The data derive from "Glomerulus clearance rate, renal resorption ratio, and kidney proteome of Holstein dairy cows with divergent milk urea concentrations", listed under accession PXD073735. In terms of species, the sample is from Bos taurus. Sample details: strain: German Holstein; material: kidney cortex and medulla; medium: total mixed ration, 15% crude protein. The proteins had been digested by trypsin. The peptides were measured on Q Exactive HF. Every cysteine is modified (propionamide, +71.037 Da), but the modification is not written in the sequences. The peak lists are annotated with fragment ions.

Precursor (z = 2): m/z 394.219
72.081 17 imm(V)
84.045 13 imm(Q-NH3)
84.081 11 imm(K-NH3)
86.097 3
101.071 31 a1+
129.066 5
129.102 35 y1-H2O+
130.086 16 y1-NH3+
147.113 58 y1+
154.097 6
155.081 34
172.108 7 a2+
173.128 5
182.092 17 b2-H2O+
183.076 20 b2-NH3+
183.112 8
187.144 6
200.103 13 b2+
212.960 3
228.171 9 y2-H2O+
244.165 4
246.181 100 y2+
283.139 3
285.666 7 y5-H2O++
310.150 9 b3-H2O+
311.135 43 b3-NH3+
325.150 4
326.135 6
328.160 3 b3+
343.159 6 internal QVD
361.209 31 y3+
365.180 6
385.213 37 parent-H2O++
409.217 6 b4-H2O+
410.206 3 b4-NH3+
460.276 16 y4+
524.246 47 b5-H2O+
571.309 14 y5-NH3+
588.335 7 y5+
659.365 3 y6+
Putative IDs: {"QAQVDVK": "almost certain"}
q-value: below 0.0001
Neutral mass: 786.423 Da
Residues the ladder does not order: none